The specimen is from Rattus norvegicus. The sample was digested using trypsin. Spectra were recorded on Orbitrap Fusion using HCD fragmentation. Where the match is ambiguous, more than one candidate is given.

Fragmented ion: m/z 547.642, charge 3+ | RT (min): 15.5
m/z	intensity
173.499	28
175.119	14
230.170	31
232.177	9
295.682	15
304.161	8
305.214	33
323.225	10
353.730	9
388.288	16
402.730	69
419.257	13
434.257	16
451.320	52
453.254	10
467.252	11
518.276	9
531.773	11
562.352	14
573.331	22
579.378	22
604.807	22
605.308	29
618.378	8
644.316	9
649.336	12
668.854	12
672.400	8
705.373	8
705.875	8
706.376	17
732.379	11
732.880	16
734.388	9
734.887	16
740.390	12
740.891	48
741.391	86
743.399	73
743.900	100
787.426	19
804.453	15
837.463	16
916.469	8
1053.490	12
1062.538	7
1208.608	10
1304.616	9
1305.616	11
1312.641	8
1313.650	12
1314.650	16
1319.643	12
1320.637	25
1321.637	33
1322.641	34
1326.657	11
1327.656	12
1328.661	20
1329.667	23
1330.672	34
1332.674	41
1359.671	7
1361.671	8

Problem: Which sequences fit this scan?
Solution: (+304.21)-ERVDEEQK(+304.21) (99%)

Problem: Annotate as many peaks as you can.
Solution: 402.730 = b4++, 451.320 = y1, 305.214 = tag ion, 573.331 = b2-NH3, 579.378 = y2, 787.426 = b4-NH3, 837.463 = y4, 434.257 = b1, 295.682 = b2++, 804.453 = b4, 562.352 = y2-NH3, 531.773 = b6++, 467.252 = b5++, 916.469 = b5-NH3, 672.400 = b3-NH3, 1062.538 = b6

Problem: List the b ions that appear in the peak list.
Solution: b1, b2, b4, b5 and b6.

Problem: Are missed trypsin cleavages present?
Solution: Count: 1. Location: after R2.

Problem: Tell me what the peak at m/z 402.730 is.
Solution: At m/z 402.730 the ion is b4++, which denotes the first 4 residues (ERVD), charge 2+.